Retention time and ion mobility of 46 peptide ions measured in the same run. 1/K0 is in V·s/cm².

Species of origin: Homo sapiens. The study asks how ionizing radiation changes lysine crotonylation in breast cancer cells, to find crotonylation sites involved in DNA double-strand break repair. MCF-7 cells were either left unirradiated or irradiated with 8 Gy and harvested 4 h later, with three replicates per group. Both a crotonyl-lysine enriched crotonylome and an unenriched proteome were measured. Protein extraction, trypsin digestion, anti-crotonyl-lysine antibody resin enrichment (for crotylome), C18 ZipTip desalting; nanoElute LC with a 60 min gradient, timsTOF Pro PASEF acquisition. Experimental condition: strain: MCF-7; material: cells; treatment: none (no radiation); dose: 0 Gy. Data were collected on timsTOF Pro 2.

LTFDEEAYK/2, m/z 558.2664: 25.4 min, 1/K0 0.888
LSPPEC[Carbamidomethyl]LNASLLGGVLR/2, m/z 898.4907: 72.1 min, 1/K0 1.130
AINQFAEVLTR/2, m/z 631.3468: 45.0 min, 1/K0 0.949
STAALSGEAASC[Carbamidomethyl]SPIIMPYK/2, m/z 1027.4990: 47.8 min, 1/K0 1.198
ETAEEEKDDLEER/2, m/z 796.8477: 7.3 min, 1/K0 1.061
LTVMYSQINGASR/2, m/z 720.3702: 29.8 min, 1/K0 1.013
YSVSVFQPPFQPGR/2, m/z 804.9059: 55.8 min, 1/K0 1.038
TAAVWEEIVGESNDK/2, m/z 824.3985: 52.4 min, 1/K0 1.064
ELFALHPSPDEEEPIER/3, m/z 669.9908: 42.9 min, 1/K0 0.883
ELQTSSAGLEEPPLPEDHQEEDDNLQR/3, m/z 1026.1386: 38.1 min, 1/K0 1.048
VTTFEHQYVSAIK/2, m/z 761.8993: 23.5 min, 1/K0 1.097
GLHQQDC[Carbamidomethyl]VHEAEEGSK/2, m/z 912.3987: 5.3 min, 1/K0 1.091
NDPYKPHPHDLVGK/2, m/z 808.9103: 6.4 min, 1/K0 1.063
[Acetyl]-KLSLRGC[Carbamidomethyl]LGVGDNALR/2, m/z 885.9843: 35.7 min, 1/K0 1.210
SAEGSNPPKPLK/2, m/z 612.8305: 4.2 min, 1/K0 0.937
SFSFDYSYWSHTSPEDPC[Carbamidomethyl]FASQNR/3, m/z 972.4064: 59.7 min, 1/K0 1.001
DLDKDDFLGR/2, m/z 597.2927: 26.3 min, 1/K0 0.927
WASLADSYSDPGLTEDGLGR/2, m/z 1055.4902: 55.4 min, 1/K0 1.195
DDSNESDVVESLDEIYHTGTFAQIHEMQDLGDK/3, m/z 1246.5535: 77.5 min, 1/K0 1.168
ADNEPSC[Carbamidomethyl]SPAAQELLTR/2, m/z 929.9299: 30.7 min, 1/K0 1.128
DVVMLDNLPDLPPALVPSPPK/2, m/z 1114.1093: 82.7 min, 1/K0 1.245
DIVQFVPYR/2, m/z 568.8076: 49.8 min, 1/K0 0.898
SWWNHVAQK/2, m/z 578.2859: 17.6 min, 1/K0 0.909
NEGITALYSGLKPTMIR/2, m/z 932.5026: 53.7 min, 1/K0 1.242
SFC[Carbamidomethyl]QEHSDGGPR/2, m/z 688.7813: 0.0 min, 1/K0 0.945
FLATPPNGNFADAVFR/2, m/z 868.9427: 62.6 min, 1/K0 1.094
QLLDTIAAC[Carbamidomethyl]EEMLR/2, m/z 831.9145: 64.6 min, 1/K0 1.097
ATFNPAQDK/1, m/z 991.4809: 7.3 min, 1/K0 1.142
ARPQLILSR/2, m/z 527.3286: 13.0 min, 1/K0 0.881
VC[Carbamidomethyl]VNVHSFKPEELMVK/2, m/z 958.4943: 38.5 min, 1/K0 1.190
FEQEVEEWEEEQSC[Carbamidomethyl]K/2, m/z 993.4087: 33.5 min, 1/K0 1.133
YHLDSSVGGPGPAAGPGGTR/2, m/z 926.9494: 17.1 min, 1/K0 1.102
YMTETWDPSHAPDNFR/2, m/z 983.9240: 37.3 min, 1/K0 1.138
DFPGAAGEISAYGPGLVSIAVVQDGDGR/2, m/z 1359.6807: 79.7 min, 1/K0 1.358
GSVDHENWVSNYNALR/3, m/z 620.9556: 31.1 min, 1/K0 0.842
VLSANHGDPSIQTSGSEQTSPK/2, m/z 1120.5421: 10.5 min, 1/K0 1.232
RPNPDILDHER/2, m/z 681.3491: 7.8 min, 1/K0 0.977
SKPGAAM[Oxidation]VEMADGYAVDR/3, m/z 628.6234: 20.4 min, 1/K0 0.881
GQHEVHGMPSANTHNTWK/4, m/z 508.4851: 6.5 min, 1/K0 0.837
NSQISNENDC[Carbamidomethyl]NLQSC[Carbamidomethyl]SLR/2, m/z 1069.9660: 17.9 min, 1/K0 1.169
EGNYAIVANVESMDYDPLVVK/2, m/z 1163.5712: 75.0 min, 1/K0 1.268
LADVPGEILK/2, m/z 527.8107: 36.9 min, 1/K0 0.891
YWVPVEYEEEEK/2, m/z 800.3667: 43.2 min, 1/K0 1.062
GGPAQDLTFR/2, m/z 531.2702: 22.6 min, 1/K0 0.842
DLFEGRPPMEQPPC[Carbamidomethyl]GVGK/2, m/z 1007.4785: 38.2 min, 1/K0 1.164
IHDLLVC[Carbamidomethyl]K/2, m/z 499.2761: 13.5 min, 1/K0 0.847